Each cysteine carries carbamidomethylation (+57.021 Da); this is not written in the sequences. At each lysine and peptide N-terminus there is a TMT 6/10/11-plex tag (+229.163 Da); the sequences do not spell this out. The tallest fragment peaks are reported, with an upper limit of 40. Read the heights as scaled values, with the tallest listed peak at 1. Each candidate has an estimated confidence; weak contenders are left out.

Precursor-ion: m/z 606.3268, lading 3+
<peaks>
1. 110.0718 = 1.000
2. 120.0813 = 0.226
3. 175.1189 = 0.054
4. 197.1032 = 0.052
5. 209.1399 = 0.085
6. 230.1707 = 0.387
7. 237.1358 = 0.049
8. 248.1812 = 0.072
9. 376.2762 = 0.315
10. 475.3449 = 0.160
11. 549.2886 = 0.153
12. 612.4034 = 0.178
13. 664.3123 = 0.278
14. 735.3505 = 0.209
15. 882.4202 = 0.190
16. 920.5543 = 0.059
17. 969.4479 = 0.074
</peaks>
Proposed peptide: FGDDAFSHVHVK (confidence 0.99)
Modified residues: only the fixed ones | Elemental formula: C78[13C]8H127N19[15N]2O22 | Calculated monoisotopic mass: 1815.9674 Da | Backbone bonds with an ion: 8 of 11 | From protein: Galectin (lgals2b, A0AB32TSX7) | Location: 114-125 | Species: Danio rerio | Precursor neutral mass: 1815.959 Da | Order not shown by the fragments: F1-D3, H8-V9
What each peak is:
imm. H	110.0718
imm. F	120.0813
internal HV-CO	209.1399
whole tag	230.1707
internal HV	237.1358
y1	376.2762
y2	475.3449
b3	549.2886
y3	612.4034
b4	664.3123
b5	735.3505
b6	882.4202
b7	969.4479

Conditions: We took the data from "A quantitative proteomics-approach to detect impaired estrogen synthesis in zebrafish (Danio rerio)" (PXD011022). The sample was obtained from Danio rerio. Zebrafish were exposed for 21 days to the aromatase inhibitor fadrozole at 0, 0.1, 1 and 10 µg/L in a fish short-term reproduction assay to link aromatase inhibition with reproductive effects. Liver and gonad proteomes of each sex were quantified by TMT-6plex, with the dose groups and replicates pooled into one multiplexed run per tissue. The sample: material: liver; time: 21 days exposure. The protease here was trypsin. MS used: Q Exactive.